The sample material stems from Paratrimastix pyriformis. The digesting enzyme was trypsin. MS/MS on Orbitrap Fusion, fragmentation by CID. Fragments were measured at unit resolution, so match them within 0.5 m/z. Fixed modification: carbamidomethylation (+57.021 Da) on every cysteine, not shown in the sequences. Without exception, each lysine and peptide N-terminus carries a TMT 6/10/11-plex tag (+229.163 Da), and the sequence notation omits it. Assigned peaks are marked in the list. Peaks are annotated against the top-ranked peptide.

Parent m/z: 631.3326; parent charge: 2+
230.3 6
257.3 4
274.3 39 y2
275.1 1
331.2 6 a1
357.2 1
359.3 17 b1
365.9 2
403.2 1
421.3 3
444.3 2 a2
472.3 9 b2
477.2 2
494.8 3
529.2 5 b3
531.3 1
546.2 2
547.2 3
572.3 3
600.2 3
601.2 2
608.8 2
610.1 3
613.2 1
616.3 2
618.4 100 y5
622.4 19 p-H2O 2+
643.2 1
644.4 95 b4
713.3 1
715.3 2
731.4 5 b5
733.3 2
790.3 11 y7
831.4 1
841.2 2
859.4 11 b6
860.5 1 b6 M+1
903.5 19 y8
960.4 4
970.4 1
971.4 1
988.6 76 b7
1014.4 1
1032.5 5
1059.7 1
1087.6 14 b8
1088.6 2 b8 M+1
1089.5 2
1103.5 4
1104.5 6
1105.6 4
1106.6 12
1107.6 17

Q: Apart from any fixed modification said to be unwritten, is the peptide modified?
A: None.

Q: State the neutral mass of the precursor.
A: From (m/z − 1.00728) × 2 we get 1260.651 Da.

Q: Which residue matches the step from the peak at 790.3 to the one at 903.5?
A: A gap of 113.2 fits leucine or isoleucine (L/I), residue mass 113.1.

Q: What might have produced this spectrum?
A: ELGDSQEVR 99%

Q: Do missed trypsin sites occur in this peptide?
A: No site was missed.